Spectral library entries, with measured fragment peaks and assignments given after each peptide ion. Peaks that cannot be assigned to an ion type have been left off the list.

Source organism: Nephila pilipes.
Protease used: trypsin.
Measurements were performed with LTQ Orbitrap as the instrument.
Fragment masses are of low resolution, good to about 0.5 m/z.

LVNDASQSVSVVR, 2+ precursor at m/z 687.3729
274.30 31 y2
373.27 22 y3
431.15 12 y8++
442.20 9 b4
460.39 100 y4
513.18 15 b5
559.41 19 y5
581.32 45 y11++
630.71 12 y12++
646.37 39 y6
678.27 53 p-H2O++
710.40 8 b7-H2O
728.37 11 b7
774.65 27 y7
815.45 11 b8
843.55 13 y8-H2O
861.52 74 y8
896.37 30 b9-H2O
914.32 39 b9
1001.27 10 b10
1047.64 17 y10
1100.42 13 b11
1161.59 49 y11
Match confidence: 99%

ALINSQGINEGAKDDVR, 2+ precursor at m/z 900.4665
274.35 25 y2
389.27 4 y3
504.24 3 y4
632.55 3 y5
667.38 5 b7-NH3
751.82 7 y14++
760.55 21 y7
780.53 4 b8-NH3
808.81 13 y15++
889.61 5 y8
1003.54 26 y9
1023.47 4 b10-NH3
1116.49 4 y10
1173.55 30 y11
1284.77 5 y12-NH3
1388.84 7 y13
1411.55 15 b14
1502.73 10 y14
1508.76 21 b15-H2O
1526.47 100 b15
1615.67 2 y15
Match confidence: 99%